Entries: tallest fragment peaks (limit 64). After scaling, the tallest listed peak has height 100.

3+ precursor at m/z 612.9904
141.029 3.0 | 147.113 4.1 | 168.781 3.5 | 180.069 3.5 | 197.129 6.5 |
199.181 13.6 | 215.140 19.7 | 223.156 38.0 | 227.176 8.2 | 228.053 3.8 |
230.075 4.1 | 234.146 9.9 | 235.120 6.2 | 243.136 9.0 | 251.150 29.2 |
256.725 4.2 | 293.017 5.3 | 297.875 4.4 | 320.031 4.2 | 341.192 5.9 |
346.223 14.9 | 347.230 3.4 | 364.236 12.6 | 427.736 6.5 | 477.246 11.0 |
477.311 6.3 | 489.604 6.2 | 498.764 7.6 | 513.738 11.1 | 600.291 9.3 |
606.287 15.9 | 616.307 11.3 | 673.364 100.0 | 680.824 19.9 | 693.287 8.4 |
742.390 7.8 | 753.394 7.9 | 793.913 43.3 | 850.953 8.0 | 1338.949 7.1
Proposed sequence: HIIIESNDNKPVTNSR
Confidence in the match: fairly confident
Other contenders: none in contention
Modifications: none; Theoretical neutral mass: 1835.9490 Da; Mass error: +0.2 ppm; Bonds covered: 6 of 15; Residues the ladder does not order: H1-I2, S6-K10, P11-V12, T13-R16
Peak labels:
673.364  y6
793.913  y14^2
223.156  a2
251.150  b2
680.824  y12^2
215.140  IE-CO internal
346.223  b3-H2O
199.181  II-CO internal
364.236  b3
616.307  y11^2
477.246  y4
243.136  IE internal
227.176  II internal
197.129  PV internal

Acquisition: The sample was obtained from Arabidopsis thaliana. PSB-D Arabidopsis cell suspension cultures expressing AtEH1-linker-TurboID; biotinylated proteins streptavidin-enriched and digested; LC-MS/MS on Q Exactive; Mascot search; enrichment scored against unrelated-bait TurboID datasets. Conditions of this sample: strain: PSB-D; material: cell suspension culture. Proteolysis: trypsin. Data acquired on Q Exactive.